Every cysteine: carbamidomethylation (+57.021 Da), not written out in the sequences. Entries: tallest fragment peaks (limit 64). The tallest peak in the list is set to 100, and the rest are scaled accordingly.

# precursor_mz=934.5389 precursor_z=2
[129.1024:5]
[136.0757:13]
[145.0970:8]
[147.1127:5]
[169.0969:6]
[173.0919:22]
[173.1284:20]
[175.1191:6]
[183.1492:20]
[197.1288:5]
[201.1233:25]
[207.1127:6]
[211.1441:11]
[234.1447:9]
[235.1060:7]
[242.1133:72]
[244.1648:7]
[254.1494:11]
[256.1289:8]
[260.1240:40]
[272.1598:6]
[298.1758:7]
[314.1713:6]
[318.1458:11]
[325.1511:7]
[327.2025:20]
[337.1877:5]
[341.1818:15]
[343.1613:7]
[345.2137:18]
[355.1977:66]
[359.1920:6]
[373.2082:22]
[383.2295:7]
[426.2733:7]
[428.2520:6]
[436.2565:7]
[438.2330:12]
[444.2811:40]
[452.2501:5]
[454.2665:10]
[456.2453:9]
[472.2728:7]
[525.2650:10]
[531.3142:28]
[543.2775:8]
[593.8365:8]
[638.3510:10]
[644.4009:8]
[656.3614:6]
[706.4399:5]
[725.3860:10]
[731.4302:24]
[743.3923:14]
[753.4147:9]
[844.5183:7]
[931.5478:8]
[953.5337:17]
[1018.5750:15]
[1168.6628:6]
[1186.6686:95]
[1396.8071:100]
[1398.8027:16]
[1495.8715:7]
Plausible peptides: {"TASIVPIPASSLSLSPLSK": "very high, 99%"}
Modified residues: none
Precursor error: -1.8 ppm
Bonds covered: 14 of 18
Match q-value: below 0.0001
Protein: Ac45-VOA1_TM domain-containing protein (A0A5K4F373)
Location: 59-77
Taxon: Schistosoma mansoni
Residues the ladder does not order: T1-A2, P6-I7, P8-A9, P16-L17
Peak identities:
y1-H2O	129.1024
a2	145.0970
y1	147.1127
PA internal	169.0969
b2	173.0919
SI-CO internal	173.1284
PI-CO internal	183.1492
VP internal	197.1288
SI internal	201.1233
PI internal	211.1441
y2	234.1447
b3-H2O	242.1133
ASI-H2O internal	254.1494
PAS internal	256.1289
b3	260.1240
ASI internal	272.1598
LSP internal	298.1758
PASS internal	343.1613
a4	345.2137
b4-H2O	355.1977
ASSL internal	359.1920
b4	373.2082
y4-H2O	426.2733
y4	444.2811
b5-H2O	454.2665
PASSL internal	456.2453
b5	472.2728
y5	531.3142
PASSLS internal	543.2775
y12^2	593.8365
y6	644.4009
y7	731.4302
y8	844.5183
y9	931.5478
y10	1018.5750
y12-H2O	1168.6628
y12	1186.6686
y14	1396.8071
y15	1495.8715

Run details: Sample from Schistosoma mansoni. Sample conditions: material: male head; time: adult, 45 days after mouse infection; sex: male. Peptides were generated by digestion with trypsin.